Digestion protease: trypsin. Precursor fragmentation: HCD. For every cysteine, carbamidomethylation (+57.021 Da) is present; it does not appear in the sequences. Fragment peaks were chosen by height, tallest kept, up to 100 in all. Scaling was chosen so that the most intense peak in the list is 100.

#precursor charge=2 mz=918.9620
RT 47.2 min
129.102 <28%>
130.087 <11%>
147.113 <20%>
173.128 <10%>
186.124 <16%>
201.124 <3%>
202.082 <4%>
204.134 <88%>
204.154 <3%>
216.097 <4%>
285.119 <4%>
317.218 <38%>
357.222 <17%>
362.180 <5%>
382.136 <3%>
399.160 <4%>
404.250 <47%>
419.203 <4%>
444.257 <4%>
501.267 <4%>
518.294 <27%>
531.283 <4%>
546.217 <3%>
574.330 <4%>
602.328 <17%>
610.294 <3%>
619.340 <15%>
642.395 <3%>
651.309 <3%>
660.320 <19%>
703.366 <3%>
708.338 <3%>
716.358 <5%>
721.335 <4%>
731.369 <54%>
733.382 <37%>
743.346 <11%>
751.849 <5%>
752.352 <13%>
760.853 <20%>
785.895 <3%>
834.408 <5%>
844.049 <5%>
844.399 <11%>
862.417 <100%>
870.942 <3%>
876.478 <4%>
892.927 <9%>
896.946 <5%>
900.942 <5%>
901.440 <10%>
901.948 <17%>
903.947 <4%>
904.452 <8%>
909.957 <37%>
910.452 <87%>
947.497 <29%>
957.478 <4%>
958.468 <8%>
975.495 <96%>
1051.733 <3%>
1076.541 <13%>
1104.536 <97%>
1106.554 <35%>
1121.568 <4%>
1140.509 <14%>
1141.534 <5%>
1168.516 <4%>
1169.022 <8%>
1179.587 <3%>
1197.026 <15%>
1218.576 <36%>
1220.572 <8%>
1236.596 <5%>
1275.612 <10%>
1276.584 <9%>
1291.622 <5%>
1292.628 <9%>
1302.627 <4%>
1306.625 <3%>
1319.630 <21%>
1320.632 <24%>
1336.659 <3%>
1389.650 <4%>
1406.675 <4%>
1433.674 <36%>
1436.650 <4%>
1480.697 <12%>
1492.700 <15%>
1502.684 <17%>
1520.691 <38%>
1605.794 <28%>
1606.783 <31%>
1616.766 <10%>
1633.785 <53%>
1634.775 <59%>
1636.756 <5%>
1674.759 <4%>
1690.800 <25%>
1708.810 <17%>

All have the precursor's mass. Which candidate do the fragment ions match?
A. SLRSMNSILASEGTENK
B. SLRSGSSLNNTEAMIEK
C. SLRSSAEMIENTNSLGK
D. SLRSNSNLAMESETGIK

Answer: C
Tally of matched b and y ions: 7 for A, 7 for B, 27 for C and 9 for D.

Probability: 99%
Interpreted peaks: 129.10: y1-H2O, 130.09: y1-NH3, 147.11: y1, 173.13: a2, 186.12: y2-H2O, 201.12: b2, 202.08: NS internal, 204.13: y2, 216.10: NT internal, 317.22: y3, 357.22: b3, 404.25: y4, 444.26: b4, 501.27: y5-NH3, 518.29: y5, 531.28: b5, 574.33: a6, 602.33: b6, 619.34: y6, 651.31: b12-H2O^2, 660.32: b12^2, 708.34: b13-H2O^2, 716.36: y7-NH3, 731.37: b7, 733.38: y7, 751.85: b14-H2O^2, 752.35: b14-NH3^2, 760.85: b14^2, 834.41: a8, 844.40: b8-H2O, 862.42: b8, 909.96: precursor-H2O^2, 910.45: precursor-NH3^2, 947.50: a9, 957.48: b9-H2O, 958.47: b9-NH3, 975.50: b9, 1076.54: a10, 1104.54: b10, 1106.55: y10, 1218.58: b11, 1306.63: y12, 1319.63: b12, 1320.63: b12 13C, 1433.67: b13, 1480.70: y14, 1492.70: a14, 1502.68: b14-H2O, 1520.69: b14, 1605.79: a15, 1606.78: a15 13C, 1616.77: b15-NH3, 1633.79: b15, 1634.78: b15 13C, 1690.80: b16